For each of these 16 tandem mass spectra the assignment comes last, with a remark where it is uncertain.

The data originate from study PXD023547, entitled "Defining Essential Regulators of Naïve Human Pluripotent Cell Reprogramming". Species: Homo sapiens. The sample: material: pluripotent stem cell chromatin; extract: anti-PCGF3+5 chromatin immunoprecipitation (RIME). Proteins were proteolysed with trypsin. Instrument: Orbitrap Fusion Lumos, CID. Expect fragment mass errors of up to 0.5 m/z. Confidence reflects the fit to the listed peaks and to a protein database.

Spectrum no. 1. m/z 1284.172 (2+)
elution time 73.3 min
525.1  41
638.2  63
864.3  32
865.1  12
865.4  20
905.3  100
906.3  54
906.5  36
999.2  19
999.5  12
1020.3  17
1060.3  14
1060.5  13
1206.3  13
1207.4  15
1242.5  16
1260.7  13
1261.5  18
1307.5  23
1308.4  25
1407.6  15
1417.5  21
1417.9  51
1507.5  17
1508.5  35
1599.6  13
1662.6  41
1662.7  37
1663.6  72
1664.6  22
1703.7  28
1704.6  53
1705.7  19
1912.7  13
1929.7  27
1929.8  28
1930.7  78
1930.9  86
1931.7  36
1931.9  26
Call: (+304.21)-GYLPEPVTVTWN(+0.98)SGTLTN(+0.98)GVR - 90%
What each peak is: 525.1: b2, 638.2: b3, 864.3: b5, 905.3: y9, 906.3: y9+i, 1020.3: y10, 1060.3: b7, 1206.3: y11, 1242.5: b9-H2O, 1260.7: b9, 1307.5: y12, 1507.5: y14, 1662.6: b12, 1703.7: y16, 1912.7: y18-NH3, 1929.8: y18

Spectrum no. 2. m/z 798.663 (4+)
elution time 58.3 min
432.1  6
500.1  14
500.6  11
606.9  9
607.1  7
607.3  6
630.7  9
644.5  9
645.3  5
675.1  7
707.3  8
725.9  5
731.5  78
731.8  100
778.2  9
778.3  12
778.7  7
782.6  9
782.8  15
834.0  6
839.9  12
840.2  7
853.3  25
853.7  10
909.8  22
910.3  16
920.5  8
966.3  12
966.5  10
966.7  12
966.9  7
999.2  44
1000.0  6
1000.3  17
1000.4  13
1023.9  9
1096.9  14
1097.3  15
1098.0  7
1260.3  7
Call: (+304.21)-K(+304.21)DQQSAFYEILNM(+15.99)PNLNEEQR - 90%
Termini: one end was not made by the enzyme
What each peak is: 432.1: y3, 630.7: y10^2, 675.1: y5, 707.3: b7^2, 853.7: b9^2, 909.8: b10^2, 966.7: b11^2, 999.2: y16^2, 1023.9: b12^2, 1097.3: b13^2

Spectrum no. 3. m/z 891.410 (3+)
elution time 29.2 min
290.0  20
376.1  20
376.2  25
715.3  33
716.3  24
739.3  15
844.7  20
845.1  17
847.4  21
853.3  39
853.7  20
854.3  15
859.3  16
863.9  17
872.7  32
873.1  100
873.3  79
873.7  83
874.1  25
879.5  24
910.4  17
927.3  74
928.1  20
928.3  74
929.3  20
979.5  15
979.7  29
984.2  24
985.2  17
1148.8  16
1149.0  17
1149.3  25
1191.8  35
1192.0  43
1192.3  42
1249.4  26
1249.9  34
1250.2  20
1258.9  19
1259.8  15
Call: (+304.21)-APK(+114.03)PDGPGGGPGGSHMGGNYGDDR via the M+1 peak - 30%; alternatively (+304.21)-APK(+114.03)PDGPGGGPGGSHMGGN(+0.98)YGDDR - 10%
Deamidation and a 13C precursor both add about 1 Da.
What each peak is under the best match: 290.0: y2, 376.2: b1, 715.3: b3, 844.7: y18^2 or b15^2, 853.3: y8, 863.9: y19-H2O^2, 873.1: y19^2, 910.4: b5-NH3 or b16^2, 927.3: b5, 928.1: b5+i, 984.2: y9, 985.2: y9+i, 1148.8: y23^2, 1192.0: b22^2, 1249.4: b23^2

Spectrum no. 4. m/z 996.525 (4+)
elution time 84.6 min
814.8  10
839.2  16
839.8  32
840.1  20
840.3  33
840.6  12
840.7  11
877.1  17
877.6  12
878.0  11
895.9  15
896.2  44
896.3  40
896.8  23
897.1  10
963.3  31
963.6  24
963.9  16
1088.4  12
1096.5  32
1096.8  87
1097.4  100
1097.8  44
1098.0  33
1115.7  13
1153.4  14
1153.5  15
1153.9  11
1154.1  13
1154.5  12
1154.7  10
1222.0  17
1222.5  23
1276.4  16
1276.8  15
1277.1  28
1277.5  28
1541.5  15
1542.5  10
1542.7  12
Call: not identified

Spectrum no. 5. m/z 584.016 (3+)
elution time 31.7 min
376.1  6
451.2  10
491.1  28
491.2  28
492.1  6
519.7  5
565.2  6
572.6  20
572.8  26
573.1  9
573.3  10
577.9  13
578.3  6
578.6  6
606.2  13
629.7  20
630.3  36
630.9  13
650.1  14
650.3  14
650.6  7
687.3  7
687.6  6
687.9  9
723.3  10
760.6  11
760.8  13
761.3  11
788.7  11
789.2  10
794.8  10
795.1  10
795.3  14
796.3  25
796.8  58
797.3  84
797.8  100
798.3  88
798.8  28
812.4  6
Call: (+304.21)-ADN(+0.98)K(+304.21)FNK(+304.21) - 98%
What each peak is: 376.1: b1, 451.2: y1, 491.1: b2, 519.7: b4^2, 565.2: y2, 572.8: y4^2, 606.2: b3, 630.3: y5^2, 650.1: b6^2, 687.9: y6^2

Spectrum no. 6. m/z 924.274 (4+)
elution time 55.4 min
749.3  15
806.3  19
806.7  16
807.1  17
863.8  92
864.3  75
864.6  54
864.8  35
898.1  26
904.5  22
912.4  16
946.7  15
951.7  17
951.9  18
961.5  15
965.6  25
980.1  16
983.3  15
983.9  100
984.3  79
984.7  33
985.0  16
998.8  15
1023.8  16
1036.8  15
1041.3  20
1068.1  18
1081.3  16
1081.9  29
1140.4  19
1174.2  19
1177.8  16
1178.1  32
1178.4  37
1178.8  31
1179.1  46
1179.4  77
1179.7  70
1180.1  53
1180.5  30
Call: (+304.21)-N(+0.98)GFIQSLK(+304.21)DDPSQSTNVLGEAK(+304.21)K(+304.21) - 20%; alternatively (+304.21)-NGFIQSLK(+304.21)DDPSQSTN(+0.98)VLGEAK(+304.21)K(+304.21) - 5%
Positional isomers that this scan does not fully resolve.
What each peak is under the best match: 983.9: y13^2

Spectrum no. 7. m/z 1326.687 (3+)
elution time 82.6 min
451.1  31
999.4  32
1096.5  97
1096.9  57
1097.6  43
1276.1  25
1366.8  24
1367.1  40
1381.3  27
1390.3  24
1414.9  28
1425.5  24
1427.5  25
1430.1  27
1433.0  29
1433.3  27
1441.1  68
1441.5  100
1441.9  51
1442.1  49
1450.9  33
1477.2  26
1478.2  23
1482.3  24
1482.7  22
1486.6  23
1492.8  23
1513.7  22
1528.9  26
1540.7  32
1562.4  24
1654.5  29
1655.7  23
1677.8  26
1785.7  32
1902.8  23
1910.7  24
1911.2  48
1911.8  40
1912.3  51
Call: unassigned

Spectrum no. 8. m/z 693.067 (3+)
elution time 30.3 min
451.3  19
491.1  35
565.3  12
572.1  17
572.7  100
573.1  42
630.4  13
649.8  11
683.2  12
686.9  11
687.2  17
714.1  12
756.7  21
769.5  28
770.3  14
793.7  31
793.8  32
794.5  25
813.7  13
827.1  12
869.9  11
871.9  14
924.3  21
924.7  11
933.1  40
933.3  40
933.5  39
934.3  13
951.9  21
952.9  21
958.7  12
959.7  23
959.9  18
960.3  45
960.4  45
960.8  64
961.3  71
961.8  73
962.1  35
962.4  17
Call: (+304.21)-ADAQQN(+0.98)K(+304.21)FNK(+304.21) - 98%
What each peak is: 451.3: y1, 491.1: b2, 565.3: y2, 630.4: y5^2, 683.2: b7^2, 687.2: precursor-H2O^3, 756.7: b8^2, 793.8: y8^2, 813.7: b9^2, 933.3: b6

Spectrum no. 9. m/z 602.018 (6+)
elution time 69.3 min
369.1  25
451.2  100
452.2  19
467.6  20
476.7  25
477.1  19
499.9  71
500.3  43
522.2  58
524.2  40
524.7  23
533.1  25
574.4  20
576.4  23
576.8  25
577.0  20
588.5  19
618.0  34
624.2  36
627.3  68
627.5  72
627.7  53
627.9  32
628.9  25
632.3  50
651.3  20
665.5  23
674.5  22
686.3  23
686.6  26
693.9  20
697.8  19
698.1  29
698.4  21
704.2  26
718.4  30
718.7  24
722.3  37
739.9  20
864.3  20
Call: (+304.21)-N(+0.98)GFIQSLK(+304.21)DDPSVSK(+304.21)EILAEAK(+304.21) - 85%
What each peak is: 451.2: y1, 452.2: y1+i, 477.1: b2, 522.2: y2, 624.2: b3, 627.5: y12^3, 651.3: y3, 704.2: y14^3 or y4-H2O, 722.3: y4, 864.3: b10^2

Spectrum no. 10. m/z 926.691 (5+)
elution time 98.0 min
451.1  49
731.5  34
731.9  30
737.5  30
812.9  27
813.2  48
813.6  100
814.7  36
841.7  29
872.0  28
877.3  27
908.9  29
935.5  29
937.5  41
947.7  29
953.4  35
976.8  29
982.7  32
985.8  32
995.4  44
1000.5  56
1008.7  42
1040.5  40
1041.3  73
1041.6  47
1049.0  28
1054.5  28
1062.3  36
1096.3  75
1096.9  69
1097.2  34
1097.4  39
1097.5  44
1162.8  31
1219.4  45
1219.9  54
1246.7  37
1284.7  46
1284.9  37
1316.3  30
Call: (+304.21)-FNK(+304.21)DQQSAFYEILNMPNLNEEQRN(+0.98)GFIQSLK(+304.21) - 60%
What each peak is: 451.1: y1, 731.5: y16^3, 812.9: y11^2 or y18^3, 877.3: y12^2, 985.8: y22^3, 1040.5: b12^2, 1096.3: y7 or y16^2, 1219.9: b15^2, 1246.7: b26^3, 1316.3: b17-H2O^2 or b17-NH3^2

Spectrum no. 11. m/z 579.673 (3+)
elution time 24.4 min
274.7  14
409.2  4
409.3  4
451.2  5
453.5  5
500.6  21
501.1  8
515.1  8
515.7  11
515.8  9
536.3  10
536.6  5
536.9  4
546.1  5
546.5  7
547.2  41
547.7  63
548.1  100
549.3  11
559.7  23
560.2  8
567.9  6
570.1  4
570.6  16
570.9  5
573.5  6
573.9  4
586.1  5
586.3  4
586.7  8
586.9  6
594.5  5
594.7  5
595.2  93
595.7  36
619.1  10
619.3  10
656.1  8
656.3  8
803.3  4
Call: (+304.21)-K(+114.03)LNESQAPK(+304.21) - 85%
What each peak is: 274.7: y2^2 or b1^2, 451.2: y1, 547.2: b1, 548.1: y2, 549.3: y2+i, 559.7: b6^2, 595.2: b7^2, 619.1: y3

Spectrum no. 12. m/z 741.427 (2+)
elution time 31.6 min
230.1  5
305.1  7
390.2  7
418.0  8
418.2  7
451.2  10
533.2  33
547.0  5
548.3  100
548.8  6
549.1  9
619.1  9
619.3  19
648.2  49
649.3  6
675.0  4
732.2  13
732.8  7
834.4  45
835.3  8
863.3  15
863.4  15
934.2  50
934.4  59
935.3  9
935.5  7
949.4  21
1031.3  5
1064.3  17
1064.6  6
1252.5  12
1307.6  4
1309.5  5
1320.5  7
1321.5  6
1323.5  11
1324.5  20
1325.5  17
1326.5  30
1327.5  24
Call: (+304.21)-LN(+0.98)DSQAPK(+304.21) - 99%
What each peak is: 390.2: a1, 418.2: b1, 451.2: y1, 533.2: b2, 548.3: y2, 619.3: y3, 648.2: b3, 649.3: b3+i, 732.2: precursor-H2O^2, 834.4: y5, 863.4: b5, 934.4: b6, 935.3: b6+i, 949.4: y6, 1031.3: b7, 1064.3: y7

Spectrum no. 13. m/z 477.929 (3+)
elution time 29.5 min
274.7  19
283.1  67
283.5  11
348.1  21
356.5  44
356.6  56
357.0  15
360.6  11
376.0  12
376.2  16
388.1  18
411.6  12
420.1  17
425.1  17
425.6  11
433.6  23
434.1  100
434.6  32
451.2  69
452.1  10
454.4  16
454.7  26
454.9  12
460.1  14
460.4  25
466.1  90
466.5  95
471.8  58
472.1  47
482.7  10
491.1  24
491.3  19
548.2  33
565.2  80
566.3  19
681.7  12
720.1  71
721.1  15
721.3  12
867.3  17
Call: (+304.21)-ADNN(+0.98)FNK(+304.21) - 55%; alternatively (+304.21)-ADN(+0.98)NFNK(+304.21) - 45%
Positional isomers that this scan does not fully resolve.
What each peak is under the best match: 283.1: y2^2, 348.1: a1, 356.6: y3^2, 360.6: b4^2, 376.2: b1, 425.1: b5-H2O^2, 434.1: b5^2, 451.2: y1, 452.1: y1+i, 472.1: precursor-H2O^3, 491.1: b2 or b6^2, 565.2: y2, 566.3: y2+i, 720.1: b4, 721.1: b4+i, 867.3: b5

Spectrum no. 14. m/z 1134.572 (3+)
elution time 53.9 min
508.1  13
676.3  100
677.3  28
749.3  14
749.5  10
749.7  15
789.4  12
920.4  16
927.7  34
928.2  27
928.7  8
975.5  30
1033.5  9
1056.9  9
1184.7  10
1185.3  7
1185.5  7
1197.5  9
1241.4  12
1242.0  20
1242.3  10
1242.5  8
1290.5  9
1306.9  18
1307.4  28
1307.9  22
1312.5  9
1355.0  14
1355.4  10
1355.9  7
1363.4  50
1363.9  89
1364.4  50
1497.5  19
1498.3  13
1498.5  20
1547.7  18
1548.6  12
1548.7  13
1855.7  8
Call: (+304.21)-GGPPGQFHDNAN(+0.98)GGQN(+0.98)GTVQEIMIPAGK(+304.21) - 50%; alternatively (+304.21)-GGPPGQFHDN(+0.98)ANGGQN(+0.98)GTVQEIMIPAGK(+304.21) - 15%; alternatively (+304.21)-GGPPGQFHDN(+0.98)AN(+0.98)GGQNGTVQEIMIPAGK(+304.21) - 10%
Positional isomers that this scan does not fully resolve.
What each peak is under the best match: 508.1: y2, 676.3: y4, 677.3: y4+i, 749.7: b12^2, 789.4: y5, 920.4: y6, 927.7: b16^2, 1033.5: y7, 1056.9: b19^2, 1184.7: b21^2, 1197.5: b9, 1242.0: b22^2, 1290.5: y9, 1307.4: b23^2, 1355.0: b24-NH3^2 or b24-H2O^2, 1363.9: b24^2, 1497.5: b12, 1547.7: y12, 1548.6: y12+i

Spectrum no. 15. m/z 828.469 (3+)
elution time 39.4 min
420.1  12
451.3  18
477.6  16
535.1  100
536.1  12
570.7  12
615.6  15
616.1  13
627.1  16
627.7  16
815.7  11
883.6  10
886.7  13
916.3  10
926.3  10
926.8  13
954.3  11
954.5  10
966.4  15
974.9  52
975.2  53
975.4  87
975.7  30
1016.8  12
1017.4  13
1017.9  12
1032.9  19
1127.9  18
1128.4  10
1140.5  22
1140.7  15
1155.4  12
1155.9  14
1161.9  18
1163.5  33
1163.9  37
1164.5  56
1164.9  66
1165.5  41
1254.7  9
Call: (+304.21)-DDPS(-18.01)QSTNVLGEAK(+304.21)K(+304.21) - 35%; alternatively (+304.21)-DDPSQS(-18.01)TNVLGEAK(+304.21)K(+304.21) - 35%; alternatively (+304.21)-DDPSQST(-18.01)NVLGEAK(+304.21)K(+304.21) - 15%
Positional isomers that this scan does not fully resolve.
What each peak is under the best match: 420.1: b1, 451.3: y1, 535.1: b2, 536.1: b2+i, 570.7: y5^2, 615.6: b9^2, 883.6: y2, 916.3: b6, 926.8: y12^2, 954.3: y3, 975.4: y13^2, 1016.8: b14^2, 1017.4: b7, 1032.9: y14^2, 1140.5: y5

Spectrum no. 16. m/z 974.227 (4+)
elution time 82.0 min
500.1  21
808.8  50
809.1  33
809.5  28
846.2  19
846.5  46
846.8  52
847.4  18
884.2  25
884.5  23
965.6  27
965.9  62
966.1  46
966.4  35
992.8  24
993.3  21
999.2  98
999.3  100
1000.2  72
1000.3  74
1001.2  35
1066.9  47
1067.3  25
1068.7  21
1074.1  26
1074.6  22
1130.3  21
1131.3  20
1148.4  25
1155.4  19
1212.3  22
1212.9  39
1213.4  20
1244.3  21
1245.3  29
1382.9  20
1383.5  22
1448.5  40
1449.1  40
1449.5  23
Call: (+304.21)-ADNNFN(+0.98)K(+304.21)EQQN(+0.98)AFYEILNMPNLNEEQR - 5%; alternatively (+304.21)-ADN(+0.98)NFNK(+304.21)EQQN(+0.98)AFYEILNMPNLNEEQR - 5%; alternatively (+304.21)-ADNN(+0.98)FNK(+304.21)EQQN(+0.98)AFYEILNMPNLNEEQR - 5%; alternatively (+304.21)-ADN(+0.98)NFN(+0.98)K(+304.21)EQQNAFYEILNMPNLNEEQR - 5%
Positional isomers that this scan does not fully resolve.
What each peak is under the best match: 884.5: y7-H2O, 993.3: b12^2, 999.3: y8, 1000.2: y8+i, 1066.9: b13^2, 1148.4: b14^2, 1212.9: b15^2, 1244.3: y10, 1382.9: b18^2, 1448.5: b19^2